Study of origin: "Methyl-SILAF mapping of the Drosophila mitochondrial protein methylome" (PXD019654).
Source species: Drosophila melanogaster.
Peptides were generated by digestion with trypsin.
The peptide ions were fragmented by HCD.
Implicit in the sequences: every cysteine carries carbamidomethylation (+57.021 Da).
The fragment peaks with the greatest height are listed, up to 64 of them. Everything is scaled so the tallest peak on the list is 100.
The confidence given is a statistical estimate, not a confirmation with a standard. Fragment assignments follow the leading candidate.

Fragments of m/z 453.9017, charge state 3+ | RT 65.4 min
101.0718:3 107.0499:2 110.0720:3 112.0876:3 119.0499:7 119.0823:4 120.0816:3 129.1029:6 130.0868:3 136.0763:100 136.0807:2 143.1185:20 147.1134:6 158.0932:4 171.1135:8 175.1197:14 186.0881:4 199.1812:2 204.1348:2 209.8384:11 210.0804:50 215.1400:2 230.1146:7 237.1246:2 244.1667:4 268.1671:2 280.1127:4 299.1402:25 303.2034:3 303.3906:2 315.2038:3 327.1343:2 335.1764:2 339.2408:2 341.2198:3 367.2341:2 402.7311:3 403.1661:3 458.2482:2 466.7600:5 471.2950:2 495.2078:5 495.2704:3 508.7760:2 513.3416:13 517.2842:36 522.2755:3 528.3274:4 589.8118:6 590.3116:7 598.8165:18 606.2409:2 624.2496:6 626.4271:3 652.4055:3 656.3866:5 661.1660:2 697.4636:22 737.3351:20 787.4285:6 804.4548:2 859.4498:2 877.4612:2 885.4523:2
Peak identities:
- 175.1197: y1
- 804.4548: y6
- 402.7311: y6^2+
- 466.7600: y7^2+
- 517.2842: y8^2+
- 598.8165: y9^2+
- 327.1343: b2
- 158.0932: y1-17
- 528.3274: y4-17
- 656.3866: y5-17
- 787.4285: y6-17
- 458.2482: y7-17^2+
- 508.7760: y8-17^2+
- 589.8118: y9-18^2+
- 299.1402: a2
- 215.1400: internal TI
- 230.1146: internal TQ
- 101.0718: imm Q
- 112.0876: imm R-17
- 136.0763: imm Y
- 590.3116: y9-18^2+ isotope
Proposed sequence: YYTQMQTIRR - very high, 99%
Modified residues: none
Calculated monoisotopic mass: 1358.6765 Da
Precursor error: +5.0 ppm
Explained intensity: 50%
Cleavages seen: 5 of 9
Neutral mass: 1358.683 Da
Order not fixed by the main ion series: M5-R9